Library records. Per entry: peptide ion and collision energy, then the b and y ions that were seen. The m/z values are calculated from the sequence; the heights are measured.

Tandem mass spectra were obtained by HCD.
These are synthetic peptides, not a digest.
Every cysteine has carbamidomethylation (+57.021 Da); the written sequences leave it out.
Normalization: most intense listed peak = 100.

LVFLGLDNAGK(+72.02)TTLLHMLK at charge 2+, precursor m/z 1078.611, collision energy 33
1944.062 : 3 [y17]; 1796.994 : 10 [y16]; 1683.910 : 55 [y15]; 1626.888 : 16 [y14]; 1513.804 : 49 [y13]; 1398.777 : 39 [y12];
1284.734 : 36 [y11]; 1213.697 : 64 [y10]; 1156.676 : 16 [y9]; 972.535 : 7 [y17^2+]; 956.560 : 42 [y8]; 943.525 : 7 [b9];
899.001 : 8 [y16^2+]; 855.512 : 22 [y7]; 842.459 : 7 [y15^2+]; 757.406 : 6 [y13^2+]; 754.464 : 14 [y6]; 699.892 : 4 [y12^2+];
643.418 : 5 [b6]; 641.380 : 34 [y5]; 607.352 : 2 [y10^2+]; 530.334 : 15 [b5]; 528.296 : 61 [y4]; 473.312 : 4 [b4];
391.237 : 23 [y3]; 360.228 : 69 [b3]; 260.197 : 7 [y2]; 213.160 : 100 [b2]; 147.113 : 15 [y1]

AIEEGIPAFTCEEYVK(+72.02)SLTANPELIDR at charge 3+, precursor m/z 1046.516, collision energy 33
1819.944 : 4 [y15]; 1690.901 : 7 [y14]; 1527.838 : 16 [y13]; 1428.769 : 41 [y12]; 1228.653 : 72 [y11]; 1141.621 : 35 [y10];
1029.525 : 42 [b10]; 1028.537 : 100 [y9]; 928.477 : 19 [b9]; 927.489 : 52 [y8]; 856.452 : 57 [y7]; 742.409 : 76 [y6];
645.357 : 3 [y5]; 613.319 : 18 [b6]; 516.314 : 15 [y4]; 500.235 : 53 [b5]; 403.230 : 13 [y3]; 371.708 : 3 [y6^2+];
314.171 : 10 [b3]; 290.146 : 16 [y2]; 185.128 : 15 [b2]; 175.119 : 37 [y1]

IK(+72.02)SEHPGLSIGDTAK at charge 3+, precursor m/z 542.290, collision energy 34
1306.664 : 2 [b12]; 1224.622 : 1 [y12]; 1095.579 : 2 [y11]; 1021.531 : 6 [b9]; 958.520 : 100 [y10]; 934.499 : 2 [b8];
861.468 : 43 [y9]; 821.415 : 10 [b7]; 804.446 : 15 [y8]; 756.389 : 59 [y14^2+]; 691.362 : 39 [y7]; 667.341 : 24 [b5];
656.331 : 29 [y13^2+]; 653.836 : 2 [b12^2+]; 604.330 : 16 [y6]; 548.293 : 12 [y11^2+]; 530.282 : 8 [b4]; 511.269 : 6 [b9^2+];
491.246 : 28 [y5]; 479.764 : 32 [y10^2+]; 467.753 : 3 [b8^2+]; 434.225 : 6 [y4]; 411.211 : 10 [b7^2+]; 401.239 : 7 [b3];
334.174 : 5 [b5^2+]; 319.198 : 29 [y3]; 314.207 : 25 [b2]; 218.150 : 16 [y2]; 201.123 : 10 [b3^2+]; 147.113 : 39 [y1]